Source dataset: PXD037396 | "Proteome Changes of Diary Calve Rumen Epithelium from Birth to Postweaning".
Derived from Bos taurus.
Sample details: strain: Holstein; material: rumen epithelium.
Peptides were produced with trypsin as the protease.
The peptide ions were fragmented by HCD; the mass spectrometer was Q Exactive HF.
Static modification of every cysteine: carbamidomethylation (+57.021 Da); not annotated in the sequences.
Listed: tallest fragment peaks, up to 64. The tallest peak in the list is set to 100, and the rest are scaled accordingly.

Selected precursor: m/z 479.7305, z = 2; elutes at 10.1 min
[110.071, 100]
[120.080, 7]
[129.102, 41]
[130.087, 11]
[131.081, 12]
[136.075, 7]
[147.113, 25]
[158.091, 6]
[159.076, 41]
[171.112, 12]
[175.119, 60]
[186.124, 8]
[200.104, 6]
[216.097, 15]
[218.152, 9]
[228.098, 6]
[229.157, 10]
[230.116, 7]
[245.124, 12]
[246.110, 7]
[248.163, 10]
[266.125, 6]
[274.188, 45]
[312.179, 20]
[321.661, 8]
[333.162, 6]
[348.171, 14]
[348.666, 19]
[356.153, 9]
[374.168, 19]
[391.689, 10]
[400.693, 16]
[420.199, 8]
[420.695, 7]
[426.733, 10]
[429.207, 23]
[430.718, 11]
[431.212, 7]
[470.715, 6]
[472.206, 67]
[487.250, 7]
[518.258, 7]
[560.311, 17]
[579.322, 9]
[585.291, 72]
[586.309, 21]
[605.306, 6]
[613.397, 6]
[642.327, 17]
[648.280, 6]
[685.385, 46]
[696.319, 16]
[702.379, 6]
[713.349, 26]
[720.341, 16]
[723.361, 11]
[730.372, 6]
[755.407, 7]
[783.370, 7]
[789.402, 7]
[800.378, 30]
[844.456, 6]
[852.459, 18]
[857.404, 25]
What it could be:
* TGSQICHR, very strong, 99%
Modified residues: only the fixed ones
Chemical formula: C37H63N15O13S
Calculated monoisotopic mass: 957.4450 Da
Mass error: +1.5 ppm
Backbone bonds with an ion: 7 of 7
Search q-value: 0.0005
From protein: Cytochrome b-c1 complex subunit 1, mitochondrial (UQCRC1, P31800)
Location: 271-278
Taxon: Bos taurus
Residues the ladder does not order: none
Fragment ions: 110.071 is imm H, 585.291 is y4, 472.206 is y3, 175.119 is y1, 159.076 is b2, 800.378 is y6, 713.349 is y5, 857.404 is y7, 429.207 is y7++, 312.179 is y2, 348.666 is y5-NH3++, 374.168 is b4, 696.319 is y5-NH3, 400.693 is y6++, 216.097 is internal SQ, 131.081 is a2, 391.689 is y6-H2O++, 356.153 is b4-H2O, 420.199 is y7-H2O++, 246.110 is b3, 487.250 is b5, 420.695 is y7-NH3++, 158.091 is y1-NH3, 228.098 is b3-H2O